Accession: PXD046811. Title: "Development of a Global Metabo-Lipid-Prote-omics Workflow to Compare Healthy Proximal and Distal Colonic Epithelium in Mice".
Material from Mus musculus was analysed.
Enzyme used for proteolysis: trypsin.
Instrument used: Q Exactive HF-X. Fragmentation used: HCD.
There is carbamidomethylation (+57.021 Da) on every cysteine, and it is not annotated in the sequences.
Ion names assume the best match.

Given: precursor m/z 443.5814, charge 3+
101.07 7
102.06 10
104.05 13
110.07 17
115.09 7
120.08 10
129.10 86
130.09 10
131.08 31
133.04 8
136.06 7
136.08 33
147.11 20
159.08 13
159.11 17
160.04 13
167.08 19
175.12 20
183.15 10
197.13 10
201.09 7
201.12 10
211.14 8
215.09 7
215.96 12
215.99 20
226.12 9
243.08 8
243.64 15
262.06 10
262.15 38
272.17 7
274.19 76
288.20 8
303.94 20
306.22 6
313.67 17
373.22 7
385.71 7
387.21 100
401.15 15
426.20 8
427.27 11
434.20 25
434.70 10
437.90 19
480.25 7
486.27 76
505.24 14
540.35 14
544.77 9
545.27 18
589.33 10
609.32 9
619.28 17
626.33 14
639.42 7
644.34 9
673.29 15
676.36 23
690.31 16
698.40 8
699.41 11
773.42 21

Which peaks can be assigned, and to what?
- 175.12: y1
- 262.15: y2
- 434.20: y4
- 505.24: y5
- 619.28: y6
- 690.31: y7
- 427.27: b4
- 540.35: b5
- 639.42: b6
- 673.29: y7-NH3
- 437.90: precursor-NH3+++
- 101.07: imm Q

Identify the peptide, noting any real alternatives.
1. GKQLIVANAGDSR 99%